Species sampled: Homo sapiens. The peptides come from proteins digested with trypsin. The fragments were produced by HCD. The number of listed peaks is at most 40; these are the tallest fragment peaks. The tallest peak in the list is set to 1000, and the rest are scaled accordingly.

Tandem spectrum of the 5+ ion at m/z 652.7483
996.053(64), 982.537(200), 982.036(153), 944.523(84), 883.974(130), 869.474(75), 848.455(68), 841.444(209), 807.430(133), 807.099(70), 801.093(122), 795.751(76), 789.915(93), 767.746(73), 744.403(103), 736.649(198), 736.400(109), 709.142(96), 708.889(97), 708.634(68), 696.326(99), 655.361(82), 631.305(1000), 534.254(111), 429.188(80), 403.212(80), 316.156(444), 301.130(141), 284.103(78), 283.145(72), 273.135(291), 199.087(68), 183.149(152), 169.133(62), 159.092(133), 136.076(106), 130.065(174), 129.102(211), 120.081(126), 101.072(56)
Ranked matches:
#1 NWQPTLKGDEKPVASVRPVQSTPIPMMPR - 90%
PTMs: none | Formula: C144H235N41O41S2 | Theoretical neutral mass: 3258.7006 Da | Bonds covered: 9 of 28 | From protein: Helicase ARIP4 (RAD54L2, Q9Y4B4) | Position in protein: 1008-1036 | Measured neutral mass: 3258.705 Da | Order not shown by the fragments: N1-W2, P4-K11, P12-V13, S15-T22, P23-I24, M27-R29
Explained peaks: 631.305 y5, 316.156 y5^2+, 273.135 a2, 841.444 y7, 982.537 y18^2+ isotope, 982.036 y18^2+, 301.130 b2, 807.430 b22^3+ isotope, 159.092 imm(W), 883.974 y16^2+, 534.254 y4, 429.188 b3, 403.212 y3, 284.103 b2-NH3, 807.099 b22^3+, 848.455 y15^2+, 101.072 imm(Q)